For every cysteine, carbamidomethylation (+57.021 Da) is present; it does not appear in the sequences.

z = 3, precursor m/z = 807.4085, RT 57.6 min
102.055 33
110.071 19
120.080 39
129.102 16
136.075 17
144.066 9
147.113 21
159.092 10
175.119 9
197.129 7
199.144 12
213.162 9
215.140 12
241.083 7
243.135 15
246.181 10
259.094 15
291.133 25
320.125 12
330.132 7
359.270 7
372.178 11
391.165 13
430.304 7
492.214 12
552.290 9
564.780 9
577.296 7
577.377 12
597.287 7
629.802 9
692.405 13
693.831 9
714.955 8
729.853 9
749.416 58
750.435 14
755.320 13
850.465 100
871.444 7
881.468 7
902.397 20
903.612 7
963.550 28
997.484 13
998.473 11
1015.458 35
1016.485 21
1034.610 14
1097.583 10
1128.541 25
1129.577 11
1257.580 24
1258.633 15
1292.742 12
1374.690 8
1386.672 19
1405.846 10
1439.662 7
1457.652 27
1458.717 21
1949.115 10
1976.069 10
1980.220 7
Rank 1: (ac)-EFNGQHFILEEAITGDFALVK, secure
PTMs: acetylation on the N-terminus | Molecular formula: C112H166N26O34 | Calculated monoisotopic mass: 2419.2060 Da | Precursor error: -1.0 ppm | Matched intensity: 65% | Backbone bonds with an ion: 15 of 20 | Protein match: Succinyl-CoA:3-ketoacid coenzyme A transferase 1, mitochondrial (OXCT1, P55809) | Residues: 191-211 | Taxon: Homo sapiens | Neutral mass: 2419.204 Da
Peak annotations: 102.055 = Imm-E | 110.071 = Imm-H | 120.080 = Imm-F | 129.102 = y1-H2O | 144.066 = a1 | 147.113 = y1 | 197.129 = int(IT-H2O) | 213.162 = int(LV) | 215.140 = int(IT) | 241.083 = int(EE-H2O) | 243.135 = int(LE) | 246.181 = y2 | 259.094 = int(EE) | 291.133 = a2 | 320.125 = int(GDF) | 330.132 = int(EEA) | 359.270 = y3 | 372.178 = int(LEE) | 430.304 = y4 | 564.780 = b9++ | 577.377 = y5 | 692.405 = y6 | 693.831 = b11++ | 749.416 = y7 | 755.320 = b6 | 850.465 = y8 | 902.397 = b7 | 963.550 = y9 | 1015.458 = b8 | 1128.541 = b9 | 1257.580 = b10 | 1439.662 = b12-H2O | 1457.652 = b12

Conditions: Organism of origin: Homo sapiens. The enzyme used for digestion was trypsin. Note that fragmentation was by HCD.